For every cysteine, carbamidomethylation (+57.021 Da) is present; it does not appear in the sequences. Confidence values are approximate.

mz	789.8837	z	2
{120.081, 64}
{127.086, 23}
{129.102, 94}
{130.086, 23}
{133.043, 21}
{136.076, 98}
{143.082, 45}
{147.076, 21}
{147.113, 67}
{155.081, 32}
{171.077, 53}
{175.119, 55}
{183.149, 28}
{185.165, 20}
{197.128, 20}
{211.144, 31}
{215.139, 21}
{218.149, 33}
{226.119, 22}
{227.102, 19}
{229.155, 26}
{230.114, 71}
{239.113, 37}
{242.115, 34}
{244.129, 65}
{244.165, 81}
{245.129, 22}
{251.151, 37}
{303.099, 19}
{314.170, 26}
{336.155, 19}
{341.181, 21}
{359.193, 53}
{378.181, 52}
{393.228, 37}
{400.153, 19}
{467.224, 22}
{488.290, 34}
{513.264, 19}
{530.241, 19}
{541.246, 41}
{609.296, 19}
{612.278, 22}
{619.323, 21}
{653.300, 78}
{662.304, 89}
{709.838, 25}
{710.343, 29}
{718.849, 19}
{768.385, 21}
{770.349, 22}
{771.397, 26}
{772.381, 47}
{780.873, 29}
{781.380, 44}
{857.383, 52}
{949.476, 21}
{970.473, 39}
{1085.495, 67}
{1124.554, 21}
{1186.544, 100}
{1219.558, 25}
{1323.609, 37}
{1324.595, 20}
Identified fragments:
147.113 → y_1 +K
218.149 → y_2 +A
378.181 → y_3 +C
541.246 → y_4 +Y
612.278 → y_5 +A
770.349 → y_7 +GT
857.383 → y_8 +S
970.473 → y_9 +L
1085.495 → y_10 +D
1186.544 → y_11 +T
1323.609 → y_12 +H
662.304 → y_12++
718.849 → y_13++ +I
143.082 → b_1 +(+43.01)-V
393.228 → b_3 +IH
609.296 → b_5 +TD
129.102 → y_1-H2O
130.086 → y_1-NH3
653.300 → y_12-H2O++
709.838 → y_13-H2O++
710.343 → y_13-NH3++
949.476 → b_9-H2O
780.873 → parent-H2O++
781.380 → parent-NH3++
230.114 → internal GTA
239.113 → internal HT
251.151 → internal IH
336.155 → internal TAY
359.193 → internal LSGT
467.224 → internal IHTD
133.043 → Imm-C(cam)
136.076 → Imm-Y
Call: (+43.01)-VIHTDLSGTAYCAK
Conf.: 90%
Mods: carbamylation on the N-terminus
Formula: C67H107N19O23S
Mass error: +1.3 ppm
Backbone bonds with an ion: 12 of 13
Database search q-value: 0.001
Measured neutral mass: 1577.753 Da
Residues the ladder does not order: G8-T9

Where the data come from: Species: Sporothrix sp. Extracellular vesicles were isolated from two sporotrichosis agents, Sporothrix brasiliensis and Sporothrix schenckii, grown on solid medium, and their protein cargo was characterised by label-free proteomics to find shared and species-specific components. Three biological replicates per species were run, mostly in technical duplicate. The peptides come from proteins digested with trypsin. Spectra were recorded on Orbitrap Exploris 480 using HCD fragmentation.